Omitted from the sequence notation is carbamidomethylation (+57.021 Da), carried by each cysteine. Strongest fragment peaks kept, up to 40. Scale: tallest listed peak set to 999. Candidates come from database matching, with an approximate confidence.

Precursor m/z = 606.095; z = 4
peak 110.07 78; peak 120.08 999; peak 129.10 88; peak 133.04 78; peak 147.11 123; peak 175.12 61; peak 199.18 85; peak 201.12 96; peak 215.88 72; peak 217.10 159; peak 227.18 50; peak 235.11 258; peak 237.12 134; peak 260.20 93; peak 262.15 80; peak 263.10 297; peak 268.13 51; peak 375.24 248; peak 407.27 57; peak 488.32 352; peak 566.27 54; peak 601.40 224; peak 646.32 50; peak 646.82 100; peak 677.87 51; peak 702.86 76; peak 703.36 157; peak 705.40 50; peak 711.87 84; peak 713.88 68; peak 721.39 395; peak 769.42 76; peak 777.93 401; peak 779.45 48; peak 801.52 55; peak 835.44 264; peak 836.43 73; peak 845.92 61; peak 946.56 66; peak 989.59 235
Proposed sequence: QWLDLHLHHEIPTSLLILSR
Chance of being right: 90%
Mods: none
Formula: C112H177N31O29
Explained intensity: 27%
From protein: Mitochondrial proton/calcium exchanger protein (Letm1, Q9Z2I0)
Position in protein: 399-418
Residues the ladder does not order: Q1-I11, P12-T13, S14-L15
Fragment matches:
488.32 → y4+
375.24 → y3+
601.40 → y5+
703.36 → b11-NH3++
646.82 → b10-NH3++
711.87 → b11++
262.15 → y2+
110.07 → immonium H
702.86 → b11-H2O++
175.12 → y1+
845.92 → b14-NH3++
801.52 → y7+
646.32 → b10-H2O++

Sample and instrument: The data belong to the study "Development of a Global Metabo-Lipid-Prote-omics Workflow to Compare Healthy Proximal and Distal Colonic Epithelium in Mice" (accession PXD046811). Material from Mus musculus was analysed. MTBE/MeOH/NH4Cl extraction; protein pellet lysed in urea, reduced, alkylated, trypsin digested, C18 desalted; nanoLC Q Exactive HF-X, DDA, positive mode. Experimental condition: genotype: wild type; health: healthy. The proteins underwent trypsin digestion. These are HCD spectra acquired on Q Exactive HF-X.